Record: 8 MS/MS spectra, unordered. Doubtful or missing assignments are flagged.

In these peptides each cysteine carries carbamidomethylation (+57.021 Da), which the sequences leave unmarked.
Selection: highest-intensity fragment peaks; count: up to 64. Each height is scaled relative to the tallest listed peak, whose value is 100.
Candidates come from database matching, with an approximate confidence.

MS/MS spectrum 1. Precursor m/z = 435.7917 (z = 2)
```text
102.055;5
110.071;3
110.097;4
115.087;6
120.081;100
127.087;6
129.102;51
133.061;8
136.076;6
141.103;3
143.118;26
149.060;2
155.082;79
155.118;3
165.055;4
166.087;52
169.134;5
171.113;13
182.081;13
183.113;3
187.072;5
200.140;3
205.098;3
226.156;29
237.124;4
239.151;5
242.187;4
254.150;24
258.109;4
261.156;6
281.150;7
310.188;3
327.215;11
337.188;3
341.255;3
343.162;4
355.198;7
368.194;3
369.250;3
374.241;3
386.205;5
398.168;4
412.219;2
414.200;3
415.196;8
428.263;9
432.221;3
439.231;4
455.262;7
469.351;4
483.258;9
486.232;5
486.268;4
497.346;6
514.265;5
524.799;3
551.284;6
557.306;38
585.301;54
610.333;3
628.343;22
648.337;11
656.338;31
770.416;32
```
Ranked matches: not identified

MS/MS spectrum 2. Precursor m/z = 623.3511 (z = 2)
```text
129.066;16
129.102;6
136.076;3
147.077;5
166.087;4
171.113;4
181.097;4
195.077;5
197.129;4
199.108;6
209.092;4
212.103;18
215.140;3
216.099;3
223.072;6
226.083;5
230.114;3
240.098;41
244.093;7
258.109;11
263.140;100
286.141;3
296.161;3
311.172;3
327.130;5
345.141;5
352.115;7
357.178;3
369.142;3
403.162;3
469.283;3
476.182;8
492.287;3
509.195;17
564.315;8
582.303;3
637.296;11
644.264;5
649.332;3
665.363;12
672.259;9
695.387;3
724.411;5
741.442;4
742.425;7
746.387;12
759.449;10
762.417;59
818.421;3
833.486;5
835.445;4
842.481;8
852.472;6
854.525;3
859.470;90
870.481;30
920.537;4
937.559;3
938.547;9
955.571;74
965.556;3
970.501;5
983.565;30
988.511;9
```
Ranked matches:
1. EKRLSQQLPF (0.85)
Explained intensity: 36%; Species: Caenorhabditis elegans
Fragment assignments: 166.087 (y1), 263.140 (y2), 742.425 (b6), 870.481 (b7), 983.565 (b8), 492.287 (b8^2), 724.411 (b6-H2O), 852.472 (b7-H2O), 965.556 (b8-H2O), 842.481 (a7), 955.571 (a8)

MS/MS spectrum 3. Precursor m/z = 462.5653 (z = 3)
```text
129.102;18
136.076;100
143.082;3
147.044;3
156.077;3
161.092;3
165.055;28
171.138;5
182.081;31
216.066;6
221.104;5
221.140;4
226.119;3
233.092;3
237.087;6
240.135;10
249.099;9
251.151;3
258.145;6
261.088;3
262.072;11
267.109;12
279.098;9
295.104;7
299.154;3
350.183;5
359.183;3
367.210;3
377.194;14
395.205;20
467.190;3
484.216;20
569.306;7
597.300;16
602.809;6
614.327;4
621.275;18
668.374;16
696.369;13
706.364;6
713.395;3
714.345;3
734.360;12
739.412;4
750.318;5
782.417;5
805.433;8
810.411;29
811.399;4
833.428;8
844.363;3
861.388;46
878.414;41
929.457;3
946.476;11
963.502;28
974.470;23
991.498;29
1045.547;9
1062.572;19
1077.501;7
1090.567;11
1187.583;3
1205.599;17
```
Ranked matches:
1. KEHPDRDLVNY (0.99)
Explained intensity: 60%; Species: Caenorhabditis elegans
Fragment assignments: 182.081 (y1), 258.145 (b2), 395.205 (b3), 878.414 (b7), 991.498 (b8), 1090.567 (b9), 602.809 (b10^2), 279.098 (y2-NH3), 240.135 (b2-H2O), 377.194 (b3-H2O), 861.388 (b7-NH3), 974.470 (b8-NH3), 1187.583 (b10-NH3), 367.210 (a3), 963.502 (a8), 1062.572 (a9), 249.099 (internal EH-H2O), 267.109 (internal EH), 484.216 (internal PDRD), 597.300 (internal PDRDL), 696.369 (internal PDRDLV), 136.076 (immonium Y)

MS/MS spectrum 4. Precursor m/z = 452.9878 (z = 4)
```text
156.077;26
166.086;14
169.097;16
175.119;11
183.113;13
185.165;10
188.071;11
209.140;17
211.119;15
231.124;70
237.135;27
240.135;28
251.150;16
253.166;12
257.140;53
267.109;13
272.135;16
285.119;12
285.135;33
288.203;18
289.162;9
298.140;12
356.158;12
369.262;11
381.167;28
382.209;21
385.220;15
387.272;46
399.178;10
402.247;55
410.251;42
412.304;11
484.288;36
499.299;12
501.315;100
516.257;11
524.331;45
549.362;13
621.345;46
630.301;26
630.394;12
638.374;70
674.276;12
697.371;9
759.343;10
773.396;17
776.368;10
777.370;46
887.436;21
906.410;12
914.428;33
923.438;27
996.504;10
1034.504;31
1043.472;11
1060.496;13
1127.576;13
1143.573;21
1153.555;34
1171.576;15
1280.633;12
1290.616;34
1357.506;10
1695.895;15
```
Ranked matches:
1. HFNPRFDEKHVIRN (0.99)
Explained intensity: 48%; Species: Caenorhabditis elegans
Fragment assignments: 289.162 (y2), 402.247 (y3), 501.315 (y4), 638.374 (y5), 285.135 (b2), 399.178 (b3), 914.428 (b7), 1043.472 (b8), 1171.576 (b9), 272.135 (y2-NH3), 385.220 (y3-NH3), 484.288 (y4-NH3), 621.345 (y5-NH3), 697.371 (y11-NH3^2), 381.167 (b3-H2O), 1153.555 (b9-H2O), 1290.616 (b10-H2O), 257.140 (a2), 1143.573 (a9), 209.140 (internal HV-CO), 237.135 (internal HV), 369.262 (internal VIR), 516.257 (internal PRFD), 773.396 (internal PRFDEK)

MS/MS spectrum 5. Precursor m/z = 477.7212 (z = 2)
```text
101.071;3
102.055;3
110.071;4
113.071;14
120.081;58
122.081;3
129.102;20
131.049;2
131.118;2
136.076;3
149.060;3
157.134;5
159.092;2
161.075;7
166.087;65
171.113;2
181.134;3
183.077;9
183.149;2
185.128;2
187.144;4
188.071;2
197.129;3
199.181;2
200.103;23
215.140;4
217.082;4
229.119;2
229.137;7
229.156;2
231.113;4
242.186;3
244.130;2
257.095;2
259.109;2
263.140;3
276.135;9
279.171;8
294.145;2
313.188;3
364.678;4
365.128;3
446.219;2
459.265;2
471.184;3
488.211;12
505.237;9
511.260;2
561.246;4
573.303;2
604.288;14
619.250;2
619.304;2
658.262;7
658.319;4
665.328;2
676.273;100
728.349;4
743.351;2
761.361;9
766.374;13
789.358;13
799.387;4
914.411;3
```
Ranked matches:
1. GMTRDDLF (0.99)
Explained intensity: 58%; Species: Caenorhabditis elegans
Fragment assignments: 166.087 (y1), 279.171 (y2), 665.328 (y5), 766.374 (y6), 446.219 (b4), 561.246 (b5), 676.273 (b6), 789.358 (b7), 658.262 (b6-H2O), 161.075 (a2), 761.361 (a7), 229.119 (internal DL), 488.211 (internal TRDD), 120.081 (immonium F)

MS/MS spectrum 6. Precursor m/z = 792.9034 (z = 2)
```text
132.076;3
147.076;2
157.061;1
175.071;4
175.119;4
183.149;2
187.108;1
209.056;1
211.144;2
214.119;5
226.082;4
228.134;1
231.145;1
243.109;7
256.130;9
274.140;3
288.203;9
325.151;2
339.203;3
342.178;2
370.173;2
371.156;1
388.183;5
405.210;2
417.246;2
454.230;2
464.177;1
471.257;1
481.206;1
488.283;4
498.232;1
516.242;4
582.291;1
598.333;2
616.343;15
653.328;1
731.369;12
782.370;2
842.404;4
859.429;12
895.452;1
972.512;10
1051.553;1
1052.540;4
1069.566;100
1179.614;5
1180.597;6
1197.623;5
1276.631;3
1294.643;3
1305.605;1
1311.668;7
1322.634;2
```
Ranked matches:
1. SSVNQPLQDQAEIR (0.99)
Explained intensity: 90%; Species: Caenorhabditis elegans
Fragment assignments: 175.119 (y1), 288.203 (y2), 417.246 (y3), 488.283 (y4), 616.343 (y5), 731.369 (y6), 859.429 (y7), 972.512 (y8), 1069.566 (y9), 1197.623 (y10), 1311.668 (y11), 175.071 (b2), 274.140 (b3), 388.183 (b4), 516.242 (b5), 471.257 (y4-NH3), 598.333 (y5-H2O), 842.404 (y7-NH3), 1051.553 (y9-H2O), 1052.540 (y9-NH3), 1179.614 (y10-H2O), 1180.597 (y10-NH3), 1294.643 (y11-NH3), 157.061 (b2-H2O), 256.130 (b3-H2O), 370.173 (b4-H2O), 371.156 (b4-NH3), 498.232 (b5-H2O), 147.076 (a2), 183.149 (internal PL-CO), 187.108 (internal SV), 211.144 (internal PL), 214.119 (internal VN), 243.109 (internal NQ), 339.203 (internal QPL), 342.178 (internal VNQ), 454.230 (internal PLQD), 582.291 (internal PLQDQ), 653.328 (internal PLQDQA)

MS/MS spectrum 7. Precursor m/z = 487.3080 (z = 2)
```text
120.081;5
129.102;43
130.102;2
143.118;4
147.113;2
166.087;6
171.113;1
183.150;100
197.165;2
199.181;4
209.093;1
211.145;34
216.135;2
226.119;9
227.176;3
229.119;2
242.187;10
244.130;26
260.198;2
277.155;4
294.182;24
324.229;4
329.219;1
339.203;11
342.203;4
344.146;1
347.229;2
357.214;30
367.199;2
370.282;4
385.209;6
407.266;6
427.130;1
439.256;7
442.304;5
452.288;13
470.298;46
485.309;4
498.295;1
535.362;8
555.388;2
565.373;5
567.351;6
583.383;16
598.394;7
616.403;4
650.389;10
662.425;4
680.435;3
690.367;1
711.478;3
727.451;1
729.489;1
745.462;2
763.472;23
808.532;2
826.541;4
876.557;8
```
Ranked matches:
1. PIIDKIKF (0.99)
Explained intensity: 72%; Species: Caenorhabditis elegans
Fragment assignments: 166.087 (y1), 294.182 (y2), 407.266 (y3), 535.362 (y4), 650.389 (y5), 763.472 (y6), 876.557 (y7), 211.145 (b2), 324.229 (b3), 439.256 (b4), 567.351 (b5), 680.435 (b6), 808.532 (b7), 277.155 (y2-NH3), 745.462 (y6-H2O), 662.425 (b6-H2O), 183.150 (a2), 199.181 (internal II-CO), 216.135 (internal DK-CO), 227.176 (internal II), 229.119 (internal ID), 242.187 (internal KI), 244.130 (internal DK), 342.203 (internal IID), 357.214 (internal IDK), 370.282 (internal KIK), 470.298 (internal IIDK), 485.309 (internal DKIK), 120.081 (immonium F)

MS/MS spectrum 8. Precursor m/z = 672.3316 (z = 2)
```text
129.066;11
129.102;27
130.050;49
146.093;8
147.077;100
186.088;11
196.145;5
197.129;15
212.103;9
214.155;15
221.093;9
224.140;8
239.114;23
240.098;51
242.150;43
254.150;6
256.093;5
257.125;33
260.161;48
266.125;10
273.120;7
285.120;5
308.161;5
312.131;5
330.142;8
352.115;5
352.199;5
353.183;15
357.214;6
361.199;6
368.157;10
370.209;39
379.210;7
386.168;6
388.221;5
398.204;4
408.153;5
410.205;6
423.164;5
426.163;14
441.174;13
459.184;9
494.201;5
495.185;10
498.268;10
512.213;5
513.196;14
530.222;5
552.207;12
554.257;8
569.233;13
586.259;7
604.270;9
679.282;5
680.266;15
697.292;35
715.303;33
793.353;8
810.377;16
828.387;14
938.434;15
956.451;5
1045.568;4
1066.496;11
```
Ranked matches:
1. QQEGSGQLQQLQ (0.99)
Explained intensity: 68%; Species: Caenorhabditis elegans
Fragment assignments: 147.077 (y1), 260.161 (y2), 388.221 (y3), 257.125 (b2), 386.168 (b3), 530.222 (b5), 715.303 (b7), 828.387 (b8), 956.451 (b9), 129.066 (y1-H2O), 130.050 (y1-NH3), 242.150 (y2-H2O), 370.209 (y3-H2O), 498.268 (y4-H2O), 239.114 (b2-H2O), 240.098 (b2-NH3), 368.157 (b3-H2O), 426.163 (b4-NH3), 512.213 (b5-H2O), 513.196 (b5-NH3), 569.233 (b6-H2O), 697.292 (b7-H2O), 810.377 (b8-H2O), 938.434 (b9-H2O), 1066.496 (b10-H2O), 186.088 (internal GQ), 273.120 (internal SGQ), 330.142 (internal GSGQ)

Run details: The sample was taken from Caenorhabditis elegans. Cleaved with chymotrypsin.